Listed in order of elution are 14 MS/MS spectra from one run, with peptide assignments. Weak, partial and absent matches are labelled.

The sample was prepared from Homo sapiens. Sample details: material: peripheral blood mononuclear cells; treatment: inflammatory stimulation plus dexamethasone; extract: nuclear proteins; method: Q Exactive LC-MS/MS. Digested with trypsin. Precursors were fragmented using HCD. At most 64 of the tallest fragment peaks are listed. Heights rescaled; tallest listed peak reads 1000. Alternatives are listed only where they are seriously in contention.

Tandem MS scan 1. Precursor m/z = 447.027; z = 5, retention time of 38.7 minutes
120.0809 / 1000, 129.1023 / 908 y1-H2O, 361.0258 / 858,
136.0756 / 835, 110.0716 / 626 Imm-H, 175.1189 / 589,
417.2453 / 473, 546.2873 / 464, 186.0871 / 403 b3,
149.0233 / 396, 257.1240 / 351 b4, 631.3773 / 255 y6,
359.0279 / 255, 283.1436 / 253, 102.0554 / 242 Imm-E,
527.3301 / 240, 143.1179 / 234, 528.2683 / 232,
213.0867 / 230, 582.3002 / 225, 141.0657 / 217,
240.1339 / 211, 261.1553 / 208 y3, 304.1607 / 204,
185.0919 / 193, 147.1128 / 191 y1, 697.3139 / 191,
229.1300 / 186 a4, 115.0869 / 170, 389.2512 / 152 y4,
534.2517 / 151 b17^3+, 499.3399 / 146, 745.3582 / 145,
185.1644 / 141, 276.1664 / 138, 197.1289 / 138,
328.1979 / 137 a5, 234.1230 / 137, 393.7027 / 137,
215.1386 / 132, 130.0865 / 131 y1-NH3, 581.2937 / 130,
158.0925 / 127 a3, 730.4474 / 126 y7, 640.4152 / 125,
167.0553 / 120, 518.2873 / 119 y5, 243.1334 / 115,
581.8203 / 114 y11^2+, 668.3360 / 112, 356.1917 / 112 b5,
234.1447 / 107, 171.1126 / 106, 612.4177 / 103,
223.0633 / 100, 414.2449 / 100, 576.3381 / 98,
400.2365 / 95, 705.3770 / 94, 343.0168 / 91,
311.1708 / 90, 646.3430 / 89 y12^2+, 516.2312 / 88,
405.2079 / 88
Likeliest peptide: GGAAVDPDSGLEHSAHVLEKGGK - confident, 99%

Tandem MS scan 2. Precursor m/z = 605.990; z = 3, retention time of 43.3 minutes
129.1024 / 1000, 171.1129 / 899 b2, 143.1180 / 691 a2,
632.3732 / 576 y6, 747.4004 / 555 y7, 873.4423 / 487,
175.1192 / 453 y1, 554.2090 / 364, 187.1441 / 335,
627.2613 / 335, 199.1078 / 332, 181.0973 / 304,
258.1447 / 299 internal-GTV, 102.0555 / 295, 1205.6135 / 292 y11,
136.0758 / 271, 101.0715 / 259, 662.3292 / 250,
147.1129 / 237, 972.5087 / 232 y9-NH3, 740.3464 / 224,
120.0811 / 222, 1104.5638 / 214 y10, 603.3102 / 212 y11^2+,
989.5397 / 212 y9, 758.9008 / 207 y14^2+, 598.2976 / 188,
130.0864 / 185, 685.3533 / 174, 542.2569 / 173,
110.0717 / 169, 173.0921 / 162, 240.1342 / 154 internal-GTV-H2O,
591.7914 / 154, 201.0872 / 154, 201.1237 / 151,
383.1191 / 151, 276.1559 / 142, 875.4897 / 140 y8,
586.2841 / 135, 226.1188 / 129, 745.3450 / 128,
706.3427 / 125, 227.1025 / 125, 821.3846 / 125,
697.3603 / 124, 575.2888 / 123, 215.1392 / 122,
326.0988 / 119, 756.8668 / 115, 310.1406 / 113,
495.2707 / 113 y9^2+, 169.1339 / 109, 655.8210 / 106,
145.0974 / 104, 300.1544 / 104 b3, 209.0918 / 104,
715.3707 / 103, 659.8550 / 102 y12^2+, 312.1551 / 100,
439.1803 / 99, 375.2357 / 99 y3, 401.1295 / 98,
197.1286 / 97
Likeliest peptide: VAQ[+0.9840]PTITDNKDGTVTVR - possible, 55%; else VAQPTITDNKDGTVTVR at M+1 - unlikely, 35%

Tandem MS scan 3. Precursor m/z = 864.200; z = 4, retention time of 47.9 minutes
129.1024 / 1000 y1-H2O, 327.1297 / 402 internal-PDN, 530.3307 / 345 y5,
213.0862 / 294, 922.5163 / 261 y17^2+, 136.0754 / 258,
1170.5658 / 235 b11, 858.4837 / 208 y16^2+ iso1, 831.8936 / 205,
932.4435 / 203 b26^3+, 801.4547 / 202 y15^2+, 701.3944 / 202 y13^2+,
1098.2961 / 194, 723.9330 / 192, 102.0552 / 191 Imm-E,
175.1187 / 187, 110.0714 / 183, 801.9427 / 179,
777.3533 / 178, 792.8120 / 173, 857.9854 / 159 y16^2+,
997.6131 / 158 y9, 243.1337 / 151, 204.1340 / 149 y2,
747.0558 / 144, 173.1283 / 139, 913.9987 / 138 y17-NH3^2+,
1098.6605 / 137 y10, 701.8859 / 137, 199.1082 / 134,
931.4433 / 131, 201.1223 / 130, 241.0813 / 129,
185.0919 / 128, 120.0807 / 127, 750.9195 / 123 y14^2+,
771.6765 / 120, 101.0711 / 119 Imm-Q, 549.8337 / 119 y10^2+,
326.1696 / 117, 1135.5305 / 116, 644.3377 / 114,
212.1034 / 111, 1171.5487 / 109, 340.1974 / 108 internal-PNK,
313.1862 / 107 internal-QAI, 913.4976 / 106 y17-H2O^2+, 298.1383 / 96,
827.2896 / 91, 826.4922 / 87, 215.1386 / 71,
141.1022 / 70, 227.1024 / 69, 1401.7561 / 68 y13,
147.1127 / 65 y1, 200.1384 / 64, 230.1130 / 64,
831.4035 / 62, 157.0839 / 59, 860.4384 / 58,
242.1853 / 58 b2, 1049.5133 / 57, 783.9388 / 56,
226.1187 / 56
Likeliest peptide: LKQAIEEEGGDPDNIELTVSTDTPNKKPTKGK at M+1 - probable, 85%; else something else - unlikely, 15%

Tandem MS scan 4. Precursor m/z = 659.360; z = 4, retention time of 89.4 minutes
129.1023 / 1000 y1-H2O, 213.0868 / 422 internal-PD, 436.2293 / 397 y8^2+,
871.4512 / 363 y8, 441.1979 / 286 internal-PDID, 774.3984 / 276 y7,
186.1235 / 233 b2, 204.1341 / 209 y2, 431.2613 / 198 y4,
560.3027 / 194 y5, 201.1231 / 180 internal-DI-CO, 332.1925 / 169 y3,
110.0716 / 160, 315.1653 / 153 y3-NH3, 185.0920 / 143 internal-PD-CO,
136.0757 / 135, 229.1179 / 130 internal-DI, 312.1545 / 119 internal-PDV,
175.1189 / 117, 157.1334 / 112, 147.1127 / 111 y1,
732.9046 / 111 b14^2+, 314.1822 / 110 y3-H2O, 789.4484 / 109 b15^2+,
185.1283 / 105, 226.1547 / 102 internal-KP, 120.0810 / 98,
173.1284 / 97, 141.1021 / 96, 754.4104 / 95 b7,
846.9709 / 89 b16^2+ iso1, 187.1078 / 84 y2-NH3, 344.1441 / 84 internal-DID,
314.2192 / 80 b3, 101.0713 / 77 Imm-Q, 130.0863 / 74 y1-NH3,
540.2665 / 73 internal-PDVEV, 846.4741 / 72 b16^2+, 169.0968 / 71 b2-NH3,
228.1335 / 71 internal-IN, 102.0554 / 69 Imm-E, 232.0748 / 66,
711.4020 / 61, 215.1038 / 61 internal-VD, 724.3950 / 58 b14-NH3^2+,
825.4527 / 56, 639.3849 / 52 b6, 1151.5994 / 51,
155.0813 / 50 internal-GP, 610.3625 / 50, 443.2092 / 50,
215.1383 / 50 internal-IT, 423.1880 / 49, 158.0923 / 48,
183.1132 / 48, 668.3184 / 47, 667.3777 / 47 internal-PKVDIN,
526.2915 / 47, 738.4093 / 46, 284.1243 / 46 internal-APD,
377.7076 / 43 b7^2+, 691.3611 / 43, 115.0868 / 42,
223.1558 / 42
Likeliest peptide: GKKPDIDITGPKVDINAPDVEVQGK at M+1 - probable, 90%

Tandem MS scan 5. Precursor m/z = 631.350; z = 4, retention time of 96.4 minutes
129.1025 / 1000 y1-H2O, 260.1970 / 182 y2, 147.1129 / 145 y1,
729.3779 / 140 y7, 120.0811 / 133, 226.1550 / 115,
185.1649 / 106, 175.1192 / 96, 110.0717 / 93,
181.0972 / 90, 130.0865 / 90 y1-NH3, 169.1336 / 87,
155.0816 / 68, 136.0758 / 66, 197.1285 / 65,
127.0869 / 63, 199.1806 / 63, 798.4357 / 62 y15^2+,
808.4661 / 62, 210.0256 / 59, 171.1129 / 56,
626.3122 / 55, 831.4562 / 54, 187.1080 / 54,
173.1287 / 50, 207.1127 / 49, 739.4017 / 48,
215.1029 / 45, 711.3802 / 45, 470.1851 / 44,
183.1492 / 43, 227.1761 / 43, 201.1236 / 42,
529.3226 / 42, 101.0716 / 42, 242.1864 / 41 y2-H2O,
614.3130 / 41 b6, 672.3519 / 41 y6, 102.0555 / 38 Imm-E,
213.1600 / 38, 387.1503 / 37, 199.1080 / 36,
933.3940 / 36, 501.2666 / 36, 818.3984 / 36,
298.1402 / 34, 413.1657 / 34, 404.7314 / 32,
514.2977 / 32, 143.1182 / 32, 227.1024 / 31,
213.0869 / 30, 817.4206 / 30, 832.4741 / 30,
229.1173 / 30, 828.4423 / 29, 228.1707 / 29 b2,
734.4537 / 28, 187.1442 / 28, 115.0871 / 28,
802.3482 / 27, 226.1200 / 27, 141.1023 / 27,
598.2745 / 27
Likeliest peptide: VKGDVDVTLPKVEGDLKGPEADIK - probable, 90%

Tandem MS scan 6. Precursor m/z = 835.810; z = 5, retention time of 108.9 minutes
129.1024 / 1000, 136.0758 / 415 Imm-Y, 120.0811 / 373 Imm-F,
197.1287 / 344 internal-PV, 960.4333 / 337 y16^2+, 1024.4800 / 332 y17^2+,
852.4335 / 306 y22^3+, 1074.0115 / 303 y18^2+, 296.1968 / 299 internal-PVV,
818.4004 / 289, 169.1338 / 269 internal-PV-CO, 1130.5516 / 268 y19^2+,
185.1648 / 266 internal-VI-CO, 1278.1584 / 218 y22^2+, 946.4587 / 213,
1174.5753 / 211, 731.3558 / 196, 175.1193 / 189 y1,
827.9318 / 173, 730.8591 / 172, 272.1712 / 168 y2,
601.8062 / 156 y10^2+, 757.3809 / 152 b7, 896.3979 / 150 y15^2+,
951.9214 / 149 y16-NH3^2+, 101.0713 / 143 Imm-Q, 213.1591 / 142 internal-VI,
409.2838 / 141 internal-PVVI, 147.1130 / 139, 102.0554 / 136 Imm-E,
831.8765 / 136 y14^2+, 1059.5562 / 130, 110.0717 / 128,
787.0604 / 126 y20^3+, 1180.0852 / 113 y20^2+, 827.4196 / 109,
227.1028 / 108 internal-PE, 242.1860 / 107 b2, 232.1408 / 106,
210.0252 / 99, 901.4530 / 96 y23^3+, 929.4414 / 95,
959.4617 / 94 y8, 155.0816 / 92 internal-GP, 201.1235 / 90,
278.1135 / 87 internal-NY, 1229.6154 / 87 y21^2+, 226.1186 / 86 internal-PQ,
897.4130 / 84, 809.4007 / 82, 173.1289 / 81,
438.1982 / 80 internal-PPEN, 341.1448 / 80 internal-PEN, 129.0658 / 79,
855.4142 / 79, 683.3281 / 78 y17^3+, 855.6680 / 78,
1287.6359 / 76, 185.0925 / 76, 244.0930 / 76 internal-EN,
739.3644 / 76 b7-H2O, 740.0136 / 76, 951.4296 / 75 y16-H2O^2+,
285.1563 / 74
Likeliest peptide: IKQENSGPPENYDFPVVIVKQESDEESRPQNANYPR at M+1 - probable, 90%

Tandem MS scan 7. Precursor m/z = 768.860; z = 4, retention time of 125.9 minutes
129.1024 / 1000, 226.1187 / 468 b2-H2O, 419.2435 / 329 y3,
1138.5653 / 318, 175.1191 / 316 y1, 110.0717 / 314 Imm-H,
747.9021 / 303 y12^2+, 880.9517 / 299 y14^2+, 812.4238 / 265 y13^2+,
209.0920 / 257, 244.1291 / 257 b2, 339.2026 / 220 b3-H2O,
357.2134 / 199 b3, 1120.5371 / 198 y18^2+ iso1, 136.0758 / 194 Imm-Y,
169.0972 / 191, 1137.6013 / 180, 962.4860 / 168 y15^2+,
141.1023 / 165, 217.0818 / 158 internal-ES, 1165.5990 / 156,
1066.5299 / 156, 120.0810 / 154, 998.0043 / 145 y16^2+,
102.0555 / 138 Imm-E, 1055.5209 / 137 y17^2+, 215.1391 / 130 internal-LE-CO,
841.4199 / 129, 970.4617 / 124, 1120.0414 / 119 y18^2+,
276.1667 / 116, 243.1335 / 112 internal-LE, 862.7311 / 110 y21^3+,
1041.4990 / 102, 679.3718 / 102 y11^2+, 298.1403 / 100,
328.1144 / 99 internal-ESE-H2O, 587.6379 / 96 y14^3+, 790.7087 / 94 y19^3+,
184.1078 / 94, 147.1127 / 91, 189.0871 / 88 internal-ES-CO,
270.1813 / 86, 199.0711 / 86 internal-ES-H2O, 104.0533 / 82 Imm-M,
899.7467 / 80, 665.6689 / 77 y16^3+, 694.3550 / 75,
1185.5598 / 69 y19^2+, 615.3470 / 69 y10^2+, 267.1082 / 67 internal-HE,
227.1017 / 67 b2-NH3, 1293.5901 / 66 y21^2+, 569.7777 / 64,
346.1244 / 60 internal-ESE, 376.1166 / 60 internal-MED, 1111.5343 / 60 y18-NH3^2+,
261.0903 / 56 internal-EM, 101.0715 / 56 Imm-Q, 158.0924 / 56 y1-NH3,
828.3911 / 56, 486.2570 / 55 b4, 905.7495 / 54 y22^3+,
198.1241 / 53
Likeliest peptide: DKLESEMEDAYHEHQANLLRQDLMR at M+1 - probable, 90%

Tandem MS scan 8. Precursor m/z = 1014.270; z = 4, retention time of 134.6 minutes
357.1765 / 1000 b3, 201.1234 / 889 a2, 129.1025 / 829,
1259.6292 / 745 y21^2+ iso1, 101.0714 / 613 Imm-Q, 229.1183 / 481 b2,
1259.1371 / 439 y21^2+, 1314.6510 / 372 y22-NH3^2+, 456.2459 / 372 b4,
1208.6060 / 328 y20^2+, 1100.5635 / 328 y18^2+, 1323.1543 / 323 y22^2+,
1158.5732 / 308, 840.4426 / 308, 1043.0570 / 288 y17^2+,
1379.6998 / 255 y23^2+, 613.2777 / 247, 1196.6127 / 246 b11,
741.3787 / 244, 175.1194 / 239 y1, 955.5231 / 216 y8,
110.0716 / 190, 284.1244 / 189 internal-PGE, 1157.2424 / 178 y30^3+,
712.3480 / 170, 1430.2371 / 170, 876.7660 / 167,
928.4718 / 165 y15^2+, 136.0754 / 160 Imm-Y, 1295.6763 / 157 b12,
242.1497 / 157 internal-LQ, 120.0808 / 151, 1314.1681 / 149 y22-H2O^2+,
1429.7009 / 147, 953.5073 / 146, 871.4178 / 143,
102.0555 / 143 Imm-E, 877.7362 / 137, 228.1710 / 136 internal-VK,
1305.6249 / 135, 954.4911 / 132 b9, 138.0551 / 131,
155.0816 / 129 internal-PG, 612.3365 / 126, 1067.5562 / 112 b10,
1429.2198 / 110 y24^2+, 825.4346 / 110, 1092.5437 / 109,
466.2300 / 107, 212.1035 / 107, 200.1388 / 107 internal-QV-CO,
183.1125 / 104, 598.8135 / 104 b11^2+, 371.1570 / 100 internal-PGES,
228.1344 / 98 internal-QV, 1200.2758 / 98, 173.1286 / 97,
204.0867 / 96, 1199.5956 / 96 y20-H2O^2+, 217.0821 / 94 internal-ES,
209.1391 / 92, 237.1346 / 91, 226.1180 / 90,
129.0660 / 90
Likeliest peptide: DLQVKPGESLEVIQTTDDTKVLC[+57.0215]RNEEGKYGYVLR at M+1 - probable, 90%

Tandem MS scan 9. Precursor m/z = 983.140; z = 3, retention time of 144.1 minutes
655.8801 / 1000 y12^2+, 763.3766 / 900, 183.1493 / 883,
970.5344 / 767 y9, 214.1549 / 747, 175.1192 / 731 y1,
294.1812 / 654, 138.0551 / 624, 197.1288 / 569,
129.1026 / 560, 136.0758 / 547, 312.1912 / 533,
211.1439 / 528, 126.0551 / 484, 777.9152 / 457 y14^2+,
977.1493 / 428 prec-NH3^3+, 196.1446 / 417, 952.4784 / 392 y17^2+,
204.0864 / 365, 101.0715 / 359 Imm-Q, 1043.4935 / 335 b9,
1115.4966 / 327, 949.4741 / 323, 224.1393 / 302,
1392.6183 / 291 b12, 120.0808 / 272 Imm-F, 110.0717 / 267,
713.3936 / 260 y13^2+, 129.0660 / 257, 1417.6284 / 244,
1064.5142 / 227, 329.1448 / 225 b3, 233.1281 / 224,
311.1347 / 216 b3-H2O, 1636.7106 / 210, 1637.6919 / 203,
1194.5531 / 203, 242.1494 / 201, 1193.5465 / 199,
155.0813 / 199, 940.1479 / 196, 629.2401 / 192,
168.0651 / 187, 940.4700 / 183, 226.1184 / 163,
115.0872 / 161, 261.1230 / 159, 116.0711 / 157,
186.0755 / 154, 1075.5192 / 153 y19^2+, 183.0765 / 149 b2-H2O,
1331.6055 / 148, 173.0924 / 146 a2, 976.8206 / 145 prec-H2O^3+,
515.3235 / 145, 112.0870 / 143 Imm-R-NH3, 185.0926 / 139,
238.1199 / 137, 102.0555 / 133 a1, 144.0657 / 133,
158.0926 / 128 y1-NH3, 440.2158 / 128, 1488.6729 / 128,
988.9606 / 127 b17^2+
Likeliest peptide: EAQVNVRMDSFDEDLARPSGLLAQER at M+1 - probable, 90%

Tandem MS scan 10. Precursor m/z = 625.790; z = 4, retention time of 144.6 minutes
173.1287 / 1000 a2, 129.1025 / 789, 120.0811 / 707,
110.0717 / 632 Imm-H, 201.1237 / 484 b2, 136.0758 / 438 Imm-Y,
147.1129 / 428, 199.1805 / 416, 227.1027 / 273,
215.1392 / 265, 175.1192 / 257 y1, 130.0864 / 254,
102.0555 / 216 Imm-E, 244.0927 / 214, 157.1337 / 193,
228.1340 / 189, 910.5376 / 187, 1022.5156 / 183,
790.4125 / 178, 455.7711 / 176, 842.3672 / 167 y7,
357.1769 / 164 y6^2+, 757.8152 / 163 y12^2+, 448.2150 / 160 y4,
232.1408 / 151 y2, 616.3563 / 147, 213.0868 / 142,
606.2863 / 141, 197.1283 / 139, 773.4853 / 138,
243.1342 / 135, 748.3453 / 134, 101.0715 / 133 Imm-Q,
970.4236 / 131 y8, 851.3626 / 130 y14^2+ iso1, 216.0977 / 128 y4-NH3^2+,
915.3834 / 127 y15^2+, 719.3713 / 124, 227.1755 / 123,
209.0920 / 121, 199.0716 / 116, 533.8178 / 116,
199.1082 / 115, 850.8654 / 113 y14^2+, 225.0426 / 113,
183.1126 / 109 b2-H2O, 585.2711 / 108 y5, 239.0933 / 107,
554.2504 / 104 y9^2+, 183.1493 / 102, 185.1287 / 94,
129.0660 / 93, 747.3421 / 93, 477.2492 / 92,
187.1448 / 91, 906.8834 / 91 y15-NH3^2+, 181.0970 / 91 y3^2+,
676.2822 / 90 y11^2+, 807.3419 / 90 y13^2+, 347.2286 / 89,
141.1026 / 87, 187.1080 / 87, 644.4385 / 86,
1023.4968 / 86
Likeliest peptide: SLLNEIESVYDEHQEQHSEGR at M+1 - probable, 85%; else something else - unlikely, 15%

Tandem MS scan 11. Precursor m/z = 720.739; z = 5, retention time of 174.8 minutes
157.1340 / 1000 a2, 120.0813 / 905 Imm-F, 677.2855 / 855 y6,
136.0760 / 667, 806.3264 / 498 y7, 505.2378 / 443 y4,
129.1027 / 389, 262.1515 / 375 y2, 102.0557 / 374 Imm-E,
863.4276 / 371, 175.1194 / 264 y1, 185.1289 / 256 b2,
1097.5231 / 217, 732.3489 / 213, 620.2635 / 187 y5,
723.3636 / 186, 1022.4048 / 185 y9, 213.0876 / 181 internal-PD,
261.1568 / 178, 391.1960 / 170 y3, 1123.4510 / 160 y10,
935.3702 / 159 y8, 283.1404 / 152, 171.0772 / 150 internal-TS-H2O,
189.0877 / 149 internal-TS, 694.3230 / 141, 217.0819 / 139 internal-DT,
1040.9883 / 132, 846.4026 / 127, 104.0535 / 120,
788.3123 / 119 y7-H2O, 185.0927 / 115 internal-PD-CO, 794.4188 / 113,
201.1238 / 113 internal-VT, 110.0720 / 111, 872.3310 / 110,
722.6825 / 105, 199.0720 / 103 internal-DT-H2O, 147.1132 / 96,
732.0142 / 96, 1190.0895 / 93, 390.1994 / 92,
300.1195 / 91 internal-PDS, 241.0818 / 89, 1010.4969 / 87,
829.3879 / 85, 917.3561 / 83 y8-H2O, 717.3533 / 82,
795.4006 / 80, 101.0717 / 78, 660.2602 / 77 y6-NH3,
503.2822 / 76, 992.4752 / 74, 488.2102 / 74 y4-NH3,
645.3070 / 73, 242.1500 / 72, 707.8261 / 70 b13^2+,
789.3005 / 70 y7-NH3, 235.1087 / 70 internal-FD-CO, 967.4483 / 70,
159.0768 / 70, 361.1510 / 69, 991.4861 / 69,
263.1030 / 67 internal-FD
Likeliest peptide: ALPDSGEDRDTKEALKEFDFLVTSEEGDNESR - probable, 90%

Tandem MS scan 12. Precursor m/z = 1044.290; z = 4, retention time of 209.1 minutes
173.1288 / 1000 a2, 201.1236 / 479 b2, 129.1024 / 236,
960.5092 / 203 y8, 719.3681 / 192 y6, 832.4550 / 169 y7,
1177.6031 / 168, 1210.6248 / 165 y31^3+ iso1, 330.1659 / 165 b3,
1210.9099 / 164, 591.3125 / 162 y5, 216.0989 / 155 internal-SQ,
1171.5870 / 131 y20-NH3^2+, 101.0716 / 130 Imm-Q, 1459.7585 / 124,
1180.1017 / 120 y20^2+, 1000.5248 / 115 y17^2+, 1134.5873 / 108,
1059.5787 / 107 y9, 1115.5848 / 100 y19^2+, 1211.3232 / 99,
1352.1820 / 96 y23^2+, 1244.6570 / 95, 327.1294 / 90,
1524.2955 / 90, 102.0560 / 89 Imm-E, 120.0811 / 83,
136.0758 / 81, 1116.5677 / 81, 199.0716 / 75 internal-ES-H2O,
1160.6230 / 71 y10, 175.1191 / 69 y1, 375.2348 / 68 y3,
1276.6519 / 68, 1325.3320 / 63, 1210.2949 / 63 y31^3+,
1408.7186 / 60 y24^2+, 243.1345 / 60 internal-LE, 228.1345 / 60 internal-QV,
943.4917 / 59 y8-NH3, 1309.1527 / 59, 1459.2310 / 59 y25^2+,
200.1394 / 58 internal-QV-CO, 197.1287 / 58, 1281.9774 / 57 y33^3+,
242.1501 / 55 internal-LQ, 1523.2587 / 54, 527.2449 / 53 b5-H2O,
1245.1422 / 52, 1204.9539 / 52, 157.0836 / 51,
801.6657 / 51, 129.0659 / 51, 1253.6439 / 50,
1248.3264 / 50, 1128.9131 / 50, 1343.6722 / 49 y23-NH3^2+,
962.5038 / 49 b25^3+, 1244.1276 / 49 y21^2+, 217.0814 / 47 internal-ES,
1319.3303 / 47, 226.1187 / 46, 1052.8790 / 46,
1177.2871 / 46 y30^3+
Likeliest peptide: SLESQVENLQKTLSEKETEARNLQEQTVQLQSELSR at M+1 - probable, 90%

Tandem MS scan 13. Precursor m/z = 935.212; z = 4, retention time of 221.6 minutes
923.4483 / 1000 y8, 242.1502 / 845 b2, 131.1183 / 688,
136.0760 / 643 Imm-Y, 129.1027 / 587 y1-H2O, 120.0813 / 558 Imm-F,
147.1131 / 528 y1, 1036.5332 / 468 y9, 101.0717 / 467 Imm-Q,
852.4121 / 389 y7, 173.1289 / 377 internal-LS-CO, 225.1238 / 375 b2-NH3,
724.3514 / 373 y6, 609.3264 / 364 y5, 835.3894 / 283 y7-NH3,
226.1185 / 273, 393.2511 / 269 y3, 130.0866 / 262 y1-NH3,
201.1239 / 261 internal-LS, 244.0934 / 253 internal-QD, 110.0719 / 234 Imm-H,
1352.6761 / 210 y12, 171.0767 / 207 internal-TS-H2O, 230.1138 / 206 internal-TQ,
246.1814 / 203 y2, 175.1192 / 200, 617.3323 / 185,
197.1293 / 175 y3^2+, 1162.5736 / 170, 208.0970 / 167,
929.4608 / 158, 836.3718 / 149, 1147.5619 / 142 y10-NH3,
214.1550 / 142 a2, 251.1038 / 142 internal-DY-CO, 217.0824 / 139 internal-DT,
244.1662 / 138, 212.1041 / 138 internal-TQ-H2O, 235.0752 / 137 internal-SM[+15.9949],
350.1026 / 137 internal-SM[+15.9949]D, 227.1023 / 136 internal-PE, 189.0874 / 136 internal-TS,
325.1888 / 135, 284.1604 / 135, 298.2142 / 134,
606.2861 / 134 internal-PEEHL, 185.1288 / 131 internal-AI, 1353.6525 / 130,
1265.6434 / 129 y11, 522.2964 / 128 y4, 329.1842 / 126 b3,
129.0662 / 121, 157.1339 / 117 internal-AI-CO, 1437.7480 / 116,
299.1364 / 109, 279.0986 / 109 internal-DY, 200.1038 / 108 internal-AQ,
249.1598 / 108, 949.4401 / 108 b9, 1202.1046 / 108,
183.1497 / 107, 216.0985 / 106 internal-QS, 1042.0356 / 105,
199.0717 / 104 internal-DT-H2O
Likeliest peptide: LQSM[+15.9949]DTSGLPEEHLKAIQDYLSTQLAQDSEFVK - probable, 90%

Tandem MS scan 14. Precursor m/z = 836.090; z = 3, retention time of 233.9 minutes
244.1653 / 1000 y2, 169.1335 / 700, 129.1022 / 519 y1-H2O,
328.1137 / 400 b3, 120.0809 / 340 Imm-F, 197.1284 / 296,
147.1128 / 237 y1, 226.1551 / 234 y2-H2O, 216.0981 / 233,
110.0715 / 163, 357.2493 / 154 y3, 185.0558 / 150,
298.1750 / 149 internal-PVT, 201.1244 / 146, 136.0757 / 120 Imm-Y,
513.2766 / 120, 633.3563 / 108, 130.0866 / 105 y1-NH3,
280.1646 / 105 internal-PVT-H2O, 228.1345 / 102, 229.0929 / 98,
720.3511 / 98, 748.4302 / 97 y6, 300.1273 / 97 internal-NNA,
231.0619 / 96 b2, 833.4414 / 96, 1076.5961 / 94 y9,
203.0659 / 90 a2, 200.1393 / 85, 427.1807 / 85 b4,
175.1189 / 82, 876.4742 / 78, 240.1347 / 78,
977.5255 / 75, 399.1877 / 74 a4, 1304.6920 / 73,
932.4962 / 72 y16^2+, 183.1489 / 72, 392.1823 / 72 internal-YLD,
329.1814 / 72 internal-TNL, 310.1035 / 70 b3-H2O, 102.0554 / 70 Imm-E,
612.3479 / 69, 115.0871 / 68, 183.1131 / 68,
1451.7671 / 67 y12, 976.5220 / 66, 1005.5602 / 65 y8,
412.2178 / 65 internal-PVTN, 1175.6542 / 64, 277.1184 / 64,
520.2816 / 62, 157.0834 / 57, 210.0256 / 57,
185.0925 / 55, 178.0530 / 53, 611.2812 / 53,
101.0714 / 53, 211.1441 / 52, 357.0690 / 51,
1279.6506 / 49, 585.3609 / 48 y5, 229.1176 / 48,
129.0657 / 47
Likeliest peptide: DDPVTNLNNAFEVAEKYLDIPK at M+1 - probable, 90%